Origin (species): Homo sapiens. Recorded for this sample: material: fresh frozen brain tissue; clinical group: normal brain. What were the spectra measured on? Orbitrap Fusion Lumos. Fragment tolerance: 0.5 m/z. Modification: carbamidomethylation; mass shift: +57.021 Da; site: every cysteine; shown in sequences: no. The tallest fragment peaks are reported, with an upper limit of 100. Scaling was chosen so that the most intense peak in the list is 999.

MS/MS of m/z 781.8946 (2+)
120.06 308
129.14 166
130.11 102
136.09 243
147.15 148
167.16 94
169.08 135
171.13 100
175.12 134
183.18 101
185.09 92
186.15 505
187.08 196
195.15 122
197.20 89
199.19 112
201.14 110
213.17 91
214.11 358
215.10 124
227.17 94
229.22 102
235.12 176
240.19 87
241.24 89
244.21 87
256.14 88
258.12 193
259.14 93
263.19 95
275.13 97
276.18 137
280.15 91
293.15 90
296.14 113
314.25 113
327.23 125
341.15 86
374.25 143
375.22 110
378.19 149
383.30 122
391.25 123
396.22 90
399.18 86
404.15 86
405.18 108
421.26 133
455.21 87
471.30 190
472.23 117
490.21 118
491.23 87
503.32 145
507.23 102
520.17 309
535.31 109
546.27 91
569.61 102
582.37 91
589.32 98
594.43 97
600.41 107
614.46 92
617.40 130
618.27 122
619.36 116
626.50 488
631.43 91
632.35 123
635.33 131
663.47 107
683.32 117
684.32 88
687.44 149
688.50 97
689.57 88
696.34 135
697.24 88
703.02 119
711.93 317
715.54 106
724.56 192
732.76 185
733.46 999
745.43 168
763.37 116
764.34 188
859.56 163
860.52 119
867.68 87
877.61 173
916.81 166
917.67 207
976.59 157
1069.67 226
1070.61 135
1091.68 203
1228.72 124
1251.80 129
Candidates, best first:
- NVLS(+79.97)PLNLEEVQK (99%)
Error: -0.4 ppm | Share of listed intensity explained: 25% | Bond coverage: 10 of 12 | Neutral mass: 1561.775 Da
Fragment ions:
147.15 y1
275.13 y2
374.25 y3
503.32 y4
632.35 y5
745.43 y6
859.56 y7
1069.67 y9
214.11 b2
327.23 b3
129.14 y1-H2O
1251.80 y11-H3PO4
626.50 y11-H3PO4^2+
197.20 b2-NH3
396.22 b4-H3PO4
687.44 b6-NH3
1091.68 b10-H3PO4
186.15 a2
1070.61 y9 13C